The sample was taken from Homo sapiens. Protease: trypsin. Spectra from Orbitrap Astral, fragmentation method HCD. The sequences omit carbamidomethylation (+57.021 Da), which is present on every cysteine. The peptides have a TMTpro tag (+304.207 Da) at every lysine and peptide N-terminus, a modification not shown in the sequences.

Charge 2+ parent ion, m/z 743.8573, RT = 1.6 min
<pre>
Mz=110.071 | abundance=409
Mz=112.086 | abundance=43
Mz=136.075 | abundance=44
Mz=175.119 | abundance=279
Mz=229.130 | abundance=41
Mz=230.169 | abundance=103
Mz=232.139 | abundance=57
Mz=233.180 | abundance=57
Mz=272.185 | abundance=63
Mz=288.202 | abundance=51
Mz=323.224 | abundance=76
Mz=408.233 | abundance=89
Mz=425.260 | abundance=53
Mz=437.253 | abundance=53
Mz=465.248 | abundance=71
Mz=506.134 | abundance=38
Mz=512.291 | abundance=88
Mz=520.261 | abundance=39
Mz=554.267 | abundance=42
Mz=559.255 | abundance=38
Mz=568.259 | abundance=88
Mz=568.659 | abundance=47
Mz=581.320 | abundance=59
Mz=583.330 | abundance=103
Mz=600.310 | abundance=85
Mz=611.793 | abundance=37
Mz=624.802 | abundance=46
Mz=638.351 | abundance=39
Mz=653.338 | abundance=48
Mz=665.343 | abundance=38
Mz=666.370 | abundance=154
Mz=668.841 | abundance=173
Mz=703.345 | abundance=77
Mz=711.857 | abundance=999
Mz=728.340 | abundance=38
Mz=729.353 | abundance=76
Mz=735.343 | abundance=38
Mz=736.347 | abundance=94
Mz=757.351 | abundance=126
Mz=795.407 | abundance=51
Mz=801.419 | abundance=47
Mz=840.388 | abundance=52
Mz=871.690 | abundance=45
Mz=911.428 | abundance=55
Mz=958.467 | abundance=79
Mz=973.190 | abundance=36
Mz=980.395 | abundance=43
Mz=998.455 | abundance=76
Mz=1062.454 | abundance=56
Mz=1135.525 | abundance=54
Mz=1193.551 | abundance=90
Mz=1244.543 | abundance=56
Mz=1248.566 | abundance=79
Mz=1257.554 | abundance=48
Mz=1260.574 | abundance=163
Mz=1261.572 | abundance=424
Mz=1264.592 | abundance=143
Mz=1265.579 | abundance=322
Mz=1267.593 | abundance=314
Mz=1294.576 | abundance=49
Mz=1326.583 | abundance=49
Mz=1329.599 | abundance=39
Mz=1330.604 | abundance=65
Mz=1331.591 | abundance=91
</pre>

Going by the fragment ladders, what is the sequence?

The precursor at m/z 743.8573 with charge 2+ has a neutral mass of 1485.700 Da.

y fragments, read from the C-terminus, starting with one water and one proton (19.018):
y1 175.119: +156.101 = R
y2 288.202: +113.083 = L/I
y3 425.260: +137.058 = H
y4 512.291: +87.031 = S
y5 583.330: +71.039 = A
Going from the last y ion to the whole peptide (MH+): 903.38 = a stretch of undetermined residues

The b ions, taken from the N-terminus, build up from a proton (1.007):
b1 465.248: +464.241 = C(+57.02) with the terminal +304.21
b3 757.351: +292.103 = possibly E + Y
b? 1062.454: +305.103 = a stretch of undetermined residues
From the final b ion to the whole peptide (MH+ minus water): 406.24 = a stretch of undetermined residues

Given the precursor mass, the b ion at 757.351 and the y ion at 583.330 break bonds that are 147.03 apart: M(+15.99)

These steps get as far as C[292.103]M[Oxidation]ASHLR, leaving the gaps open. Mass does not tell L from I, so L stands for either.

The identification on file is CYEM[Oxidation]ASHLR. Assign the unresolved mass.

YE accounts for the 292.103 gap (calc. 292.106).
Its calculated mass is 1485.703 Da, and the precursor gives 1485.700.

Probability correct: 0.99
Assigned peaks:
711.857: precursor-CH4SO²⁺
110.071: immonium H
175.119: y1
666.370: y6-CH4SO
757.351: b3
583.330: y5
408.233: y3-NH3
512.291: y4
600.310: a2
958.467: y8-CH4SO
729.353: a3
998.455: b6-CH4SO
465.248: b1
1062.454: b6
911.428: b5-CH4SO
437.253: a1
425.260: y3
840.388: b4-CH4SO
795.407: y7-CH4SO
288.202: y2
1294.576: b8-H2O
136.075: immonium Y
112.086: immonium R-NH3
735.343: precursor-NH3²⁺